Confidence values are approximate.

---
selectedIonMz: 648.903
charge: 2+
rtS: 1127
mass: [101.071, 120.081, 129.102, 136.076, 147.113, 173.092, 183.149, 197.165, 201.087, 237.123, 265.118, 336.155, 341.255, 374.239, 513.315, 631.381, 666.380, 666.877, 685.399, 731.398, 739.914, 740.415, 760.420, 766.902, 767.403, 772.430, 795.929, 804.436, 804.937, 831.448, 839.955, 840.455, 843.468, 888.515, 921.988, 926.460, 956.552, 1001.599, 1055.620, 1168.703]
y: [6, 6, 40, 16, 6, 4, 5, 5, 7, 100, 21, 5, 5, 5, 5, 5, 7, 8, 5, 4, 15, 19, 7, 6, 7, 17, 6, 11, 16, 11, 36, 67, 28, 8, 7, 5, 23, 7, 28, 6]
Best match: KIVIASTAPQIR 0.99
Mods: none | Chemical formula: C58H105N17O16 | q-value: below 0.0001 | Taxon: Akkermansia muciniphila | Neutral mass: 1295.791 Da | Residues whose order the peaks leave open: T7-A8, P9-R12
Ion assignments: immonium Q 101.07, b3 341.26, y4 513.32, y6 685.40, y7 772.43, y8 843.47, y9 956.55, y10 1055.62, y11 1168.70
Likely co-fragmented peptide: TYAEFSDKLKEKENLK, charge 3, m/z 648.34; its peaks: y1 147.11, b2 265.12, b3 336.16, y3 374.24, y5 631.38, y6 760.42, y7 888.52, y8 1001.60

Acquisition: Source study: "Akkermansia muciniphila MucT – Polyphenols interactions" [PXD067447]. Species sampled: Akkermansia muciniphila ATCC BAA-835. The sample: strain: MucT (ATCC BAA-835); material: cells; medium: basal medium; treatment: vehicle control; time: 21 h. Digestion protease: trypsin. Setup: Orbitrap Exploris 480, HCD.